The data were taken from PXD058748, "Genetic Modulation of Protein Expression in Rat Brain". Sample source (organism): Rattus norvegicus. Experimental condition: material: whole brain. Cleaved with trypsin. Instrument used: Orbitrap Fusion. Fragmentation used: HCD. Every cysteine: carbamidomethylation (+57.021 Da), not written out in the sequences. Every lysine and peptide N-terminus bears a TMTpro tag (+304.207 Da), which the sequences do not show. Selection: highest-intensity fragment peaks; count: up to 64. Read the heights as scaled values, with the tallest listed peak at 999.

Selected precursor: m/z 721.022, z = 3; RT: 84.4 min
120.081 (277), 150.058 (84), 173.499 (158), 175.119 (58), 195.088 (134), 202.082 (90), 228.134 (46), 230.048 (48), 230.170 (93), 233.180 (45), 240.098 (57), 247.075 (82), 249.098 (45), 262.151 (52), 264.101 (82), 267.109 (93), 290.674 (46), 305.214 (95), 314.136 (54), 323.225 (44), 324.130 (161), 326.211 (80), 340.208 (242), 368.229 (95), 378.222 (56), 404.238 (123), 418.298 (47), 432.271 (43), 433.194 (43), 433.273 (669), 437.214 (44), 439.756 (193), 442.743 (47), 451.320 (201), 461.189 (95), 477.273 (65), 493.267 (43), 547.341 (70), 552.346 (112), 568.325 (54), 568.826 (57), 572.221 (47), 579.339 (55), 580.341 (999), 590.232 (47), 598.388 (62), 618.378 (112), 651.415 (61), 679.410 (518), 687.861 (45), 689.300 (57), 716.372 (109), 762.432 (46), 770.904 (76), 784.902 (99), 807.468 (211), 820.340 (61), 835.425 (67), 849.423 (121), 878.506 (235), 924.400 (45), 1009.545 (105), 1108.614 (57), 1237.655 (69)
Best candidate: QFVQAMVEHGHELSNM (prob. 99%)
Calculated mass: 2160.0417 Da | Backbone bonds with an ion: 14 of 15 | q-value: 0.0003 | Protein's organism: Rattus norvegicus | Neutral mass: 2160.044 Da | Residues the ladder does not order: L13-S14
Identified fragments: {"120.081": "Imm-F", "150.058": "y1", "195.088": "int(HG)", "202.082": "int(SN)", "228.134": "int(VQ)", "247.075": "y2-17", "249.098": "int(EH-18)", "264.101": "y2", "267.109": "int(EH)", "305.214": "whole tag", "324.130": "int(EHG)", "433.273": "b1", "437.214": "int(GHEL)", "461.189": "int(EHGH)", "552.346": "a2", "580.341": "b2", "651.415": "a3", "679.410": "b3", "687.861": "b9^2", "716.372": "b10^2", "784.902": "b11^2", "807.468": "b4", "849.423": "b12^2", "878.506": "b5", "924.400": "y8", "1009.545": "b6", "1108.614": "b7", "1237.655": "b8"}